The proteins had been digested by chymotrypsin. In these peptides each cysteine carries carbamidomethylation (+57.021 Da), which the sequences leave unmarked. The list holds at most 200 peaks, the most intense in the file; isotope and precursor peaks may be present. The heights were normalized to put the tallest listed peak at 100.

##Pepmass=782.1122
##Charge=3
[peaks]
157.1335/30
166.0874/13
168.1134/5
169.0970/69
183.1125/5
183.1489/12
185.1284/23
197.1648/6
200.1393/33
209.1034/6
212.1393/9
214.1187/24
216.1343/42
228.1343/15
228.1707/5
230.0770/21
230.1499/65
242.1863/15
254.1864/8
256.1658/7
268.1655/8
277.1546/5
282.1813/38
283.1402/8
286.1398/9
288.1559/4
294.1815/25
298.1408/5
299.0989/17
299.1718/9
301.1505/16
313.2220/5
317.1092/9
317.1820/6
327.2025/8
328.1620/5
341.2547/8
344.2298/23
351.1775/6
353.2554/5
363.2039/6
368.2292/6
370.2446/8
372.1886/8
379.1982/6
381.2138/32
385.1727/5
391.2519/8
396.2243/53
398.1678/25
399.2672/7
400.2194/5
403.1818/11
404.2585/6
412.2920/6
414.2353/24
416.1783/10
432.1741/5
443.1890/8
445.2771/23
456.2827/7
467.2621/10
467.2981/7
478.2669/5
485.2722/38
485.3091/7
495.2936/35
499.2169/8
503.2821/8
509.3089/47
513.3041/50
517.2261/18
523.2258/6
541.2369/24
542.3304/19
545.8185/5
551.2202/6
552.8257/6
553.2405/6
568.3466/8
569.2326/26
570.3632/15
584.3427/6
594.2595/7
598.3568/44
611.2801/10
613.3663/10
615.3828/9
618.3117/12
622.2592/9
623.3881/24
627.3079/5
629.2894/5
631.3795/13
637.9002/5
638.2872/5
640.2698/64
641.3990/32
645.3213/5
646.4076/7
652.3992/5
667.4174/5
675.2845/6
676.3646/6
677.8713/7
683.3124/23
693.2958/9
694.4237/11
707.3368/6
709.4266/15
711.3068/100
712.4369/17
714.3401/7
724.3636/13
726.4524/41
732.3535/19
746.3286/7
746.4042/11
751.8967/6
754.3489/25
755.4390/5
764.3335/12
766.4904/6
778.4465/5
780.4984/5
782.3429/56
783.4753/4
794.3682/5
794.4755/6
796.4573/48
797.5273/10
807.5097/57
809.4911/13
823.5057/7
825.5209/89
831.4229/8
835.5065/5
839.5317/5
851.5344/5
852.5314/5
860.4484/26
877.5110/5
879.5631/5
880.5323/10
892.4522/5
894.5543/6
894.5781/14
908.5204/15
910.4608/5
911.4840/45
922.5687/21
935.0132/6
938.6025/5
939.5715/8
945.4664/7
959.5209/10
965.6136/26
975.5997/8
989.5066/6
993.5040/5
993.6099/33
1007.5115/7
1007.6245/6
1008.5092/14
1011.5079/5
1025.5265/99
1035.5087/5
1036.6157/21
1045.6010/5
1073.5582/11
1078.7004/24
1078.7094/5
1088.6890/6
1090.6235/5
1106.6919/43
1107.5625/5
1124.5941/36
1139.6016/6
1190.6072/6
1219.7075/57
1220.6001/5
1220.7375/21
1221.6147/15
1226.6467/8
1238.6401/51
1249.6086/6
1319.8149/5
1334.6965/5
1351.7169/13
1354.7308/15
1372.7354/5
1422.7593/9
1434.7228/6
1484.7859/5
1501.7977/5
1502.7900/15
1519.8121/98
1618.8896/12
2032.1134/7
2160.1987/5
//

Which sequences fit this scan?
LAKGDLKVPAINVNDSVTKSKF [confident]

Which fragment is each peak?
166.09 y1 +F
294.18 y2 +K
381.21 y3 +S
509.31 y4 +K
709.43 y6 +VT
796.46 y7 +S
911.48 y8 +D
1025.53 y9 +N
1124.59 y10 +V
1238.64 y11 +N
1351.72 y12 +I
676.36 y12++
1422.76 y13 +A
1519.81 y14 +P
1618.89 y15 +V
2032.11 y19
2160.20 y20 +K
185.13 b2 +LA
313.22 b3 +K
370.24 b4 +G
485.27 b5 +D
598.36 b6 +L
726.45 b7 +K
825.52 b8 +V
922.57 b9 +P
993.61 b10 +A
1106.69 b11 +I
1220.74 b12 +N
1319.81 b13 +V
277.15 y2-NH3
363.20 y3-H2O
778.45 y7-H2O
1007.51 y9-H2O
1008.51 y9-NH3
1107.56 y10-NH3
1221.61 y11-NH3
1334.70 y12-NH3
1501.80 y14-H2O
1502.79 y14-NH3
751.90 y14-NH3++
467.26 b5-H2O
807.51 b8-H2O
404.26 b8-H2O++
975.60 b10-H2O
1088.69 b11-H2O
157.13 a2
570.36 a6
797.53 a8
894.58 a9
965.61 a10
1078.70 a11
169.10 int. PA
200.14 int. AK
212.14 int. TK-H2O
214.12 int. NV
216.13 int. KS
228.13 int. IN
228.17 int. KV
230.08 int. ND
230.15 int. TK
242.19 int. LK
268.17 int. VPA
282.18 int. PAI
286.14 int. GDL
288.16 int. SVT
299.10 int. NDS-H2O
299.17 int. AIN
301.15 int. KGD
317.11 int. NDS
317.18 int. TKS
327.20 int. INV
328.16 int. NVN
341.25 int. LKV
344.23 int. KSK
372.19 int. AKGD
396.22 int. PAIN
403.18 int. DSVT
414.24 int. KGDL
416.18 int. VNDS
443.19 int. NVND
445.28 int. TKSK
456.28 int. DLKV
495.29 int. PAINV

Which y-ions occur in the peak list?
y1, y2, y3, y4, y6, y7, y8, y9, y10, y11, y12, y13, y14, y15, y19 and y20.

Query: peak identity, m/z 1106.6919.
The ion b11 gives the peak at m/z 1106.6919; it corresponds to the first 11 residues (LAKGDLKVPAI), charge 1+.